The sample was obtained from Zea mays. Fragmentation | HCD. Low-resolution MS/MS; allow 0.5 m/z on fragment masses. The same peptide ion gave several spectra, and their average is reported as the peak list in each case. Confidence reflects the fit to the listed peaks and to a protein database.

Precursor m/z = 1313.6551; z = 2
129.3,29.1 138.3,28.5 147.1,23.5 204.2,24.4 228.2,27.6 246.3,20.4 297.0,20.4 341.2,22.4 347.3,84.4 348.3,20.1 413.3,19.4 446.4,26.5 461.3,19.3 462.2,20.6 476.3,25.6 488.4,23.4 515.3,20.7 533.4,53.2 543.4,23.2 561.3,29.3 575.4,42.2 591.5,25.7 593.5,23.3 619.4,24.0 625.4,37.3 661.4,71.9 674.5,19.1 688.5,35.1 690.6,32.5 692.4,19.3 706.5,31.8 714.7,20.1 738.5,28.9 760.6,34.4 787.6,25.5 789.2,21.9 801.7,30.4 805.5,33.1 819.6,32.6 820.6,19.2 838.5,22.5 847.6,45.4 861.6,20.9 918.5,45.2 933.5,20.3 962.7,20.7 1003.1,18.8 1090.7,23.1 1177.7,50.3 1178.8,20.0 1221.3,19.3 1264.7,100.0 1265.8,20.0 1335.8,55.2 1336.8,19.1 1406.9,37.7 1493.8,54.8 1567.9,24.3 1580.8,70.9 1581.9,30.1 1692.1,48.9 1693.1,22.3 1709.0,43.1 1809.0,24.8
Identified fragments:
m/z 147.1: y1 +K
m/z 246.3: y2 +V
m/z 347.3: y3 +T
m/z 446.4: y4 +V
m/z 533.4: y5 +S
m/z 661.4: y6 +Q
m/z 760.6: y7 +V
m/z 847.6: y8 +S
m/z 962.7: y9 +D
m/z 1090.7: y10 +Q
m/z 1177.7: y11 +S
m/z 1264.7: y12 +S
m/z 1335.8: y13 +A
m/z 1406.9: y14 +A
m/z 1493.8: y15 +S
m/z 1580.8: y16 +S
m/z 1709.0: y17 +Q
m/z 619.4: b6
m/z 690.6: b7 +A
m/z 819.6: b8 +E
m/z 918.5: b9 +V
m/z 228.2: y2-H2O
m/z 515.3: y5-H2O
m/z 738.5: y15-H2O++
m/z 341.2: b3-NH3
m/z 820.6: b8 M+1
m/z 1178.8: y11 M+1
m/z 1265.8: y12 M+1
m/z 1336.8: y13 M+1
m/z 1581.9: y16 M+1
Potential peptides:
1) LLMGGFAEVQSSAASSQDSVQSVTVK (confidence 0.99)
PTMs: none; Elemental formula: C111H184N30O41S; Monoisotopic mass: 2625.2956 Da; Explained intensity: 57%; Bonds covered: 20 of 25; Source protein: Anamorsin homolog (B6TB21); Order taken from the database: L1-F6